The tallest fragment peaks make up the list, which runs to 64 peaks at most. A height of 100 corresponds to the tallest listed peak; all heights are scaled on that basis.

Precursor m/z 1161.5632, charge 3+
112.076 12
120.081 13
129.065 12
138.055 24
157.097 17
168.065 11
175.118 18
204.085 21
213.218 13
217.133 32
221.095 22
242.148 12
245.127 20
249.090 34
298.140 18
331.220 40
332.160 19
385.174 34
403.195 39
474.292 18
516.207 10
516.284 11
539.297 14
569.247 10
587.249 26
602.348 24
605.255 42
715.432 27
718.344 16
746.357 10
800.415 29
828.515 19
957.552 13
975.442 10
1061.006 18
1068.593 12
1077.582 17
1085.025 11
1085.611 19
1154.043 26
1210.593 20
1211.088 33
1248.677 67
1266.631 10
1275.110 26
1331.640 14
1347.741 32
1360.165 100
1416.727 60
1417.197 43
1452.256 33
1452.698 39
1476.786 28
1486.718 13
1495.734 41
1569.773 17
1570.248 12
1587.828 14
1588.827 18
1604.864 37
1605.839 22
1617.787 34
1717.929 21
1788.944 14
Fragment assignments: 175.118 -> y1 +R, 331.220 -> y2 +R, 1077.582 -> y9, 539.297 -> y9++, 1486.718 -> y12 +FFD, 800.415 -> y13++ +I, 1061.006 -> y18++, 1154.043 -> y19++ +W, 1210.593 -> y20++ +L, 1275.110 -> y21++ +E, 1331.640 -> y22++ +L, 1360.165 -> y23++ +G, 1416.727 -> y24++ +I, 1495.734 -> y26++ +SA, 1617.787 -> y28++ +PF, 249.090 -> b2 +M(+15.99)T, 746.357 -> b7-H2O, 221.095 -> a2, 242.148 -> int(AIG), 332.160 -> int(PFS), 403.195 -> int(PFSA), 516.284 -> int(PFSAI), 120.081 -> immonium F, 1211.088 -> y20++ 13C
Putative peptide: M(+15.99)TPFSAIGLELWSMTSDIFFDNFIISGDRR
Estimated confidence: 90%
Next best: -
Molecular formula: C158H236N38O47S2
Precursor error: -0.3 ppm
Matched intensity: 43%
Bond coverage: 14 of 29
Source protein: Calnexin (Canx, P35564)
Protein positions: 417-446
Measured neutral mass: 3481.668 Da
Order not shown by the fragments: M1-T2, P3-F4, S5-A6, S13-D17, F19-D21, N22-D28

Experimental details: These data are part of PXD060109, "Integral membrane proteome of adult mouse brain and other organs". Sample origin: Mus musculus. Sample conditions: genotype: wild type; material: spleen; extract: integral membrane fraction (carbonate-extracted); time: adult. Protease for the digest: trypsin.